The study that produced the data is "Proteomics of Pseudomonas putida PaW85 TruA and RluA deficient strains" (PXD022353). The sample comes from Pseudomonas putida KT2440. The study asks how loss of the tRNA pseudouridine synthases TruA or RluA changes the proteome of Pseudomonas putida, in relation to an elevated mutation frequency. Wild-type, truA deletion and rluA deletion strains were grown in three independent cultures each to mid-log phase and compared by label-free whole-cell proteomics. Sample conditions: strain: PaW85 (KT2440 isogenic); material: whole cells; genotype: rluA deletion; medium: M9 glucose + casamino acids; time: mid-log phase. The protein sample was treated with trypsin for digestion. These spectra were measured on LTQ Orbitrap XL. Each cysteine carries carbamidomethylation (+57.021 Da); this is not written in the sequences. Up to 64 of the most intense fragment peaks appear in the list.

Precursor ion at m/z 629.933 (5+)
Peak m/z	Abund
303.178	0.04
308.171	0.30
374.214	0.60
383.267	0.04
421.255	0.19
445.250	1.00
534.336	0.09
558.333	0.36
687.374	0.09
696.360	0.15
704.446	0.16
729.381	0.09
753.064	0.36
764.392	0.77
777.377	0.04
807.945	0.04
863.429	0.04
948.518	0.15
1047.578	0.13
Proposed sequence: AVHILGLLSDGGVHSHQDHLVAMAELAAQR
Assignment confidence: 45%
Also possible: AVHLLGLLSDGGVHSHQDHIVAMAELAAQR (45%)
Observed mass: 3144.629 Da
Marked peaks (best match): 303.18: y2, 374.21: y3, 445.25: y4, 558.33: y5, 687.37: y6, 308.17: b3, 421.26: b4, 534.34: b5, 704.45: b7, 696.36: b20+++, 729.38: b21+++, 753.06: b22+++, 863.43: b25+++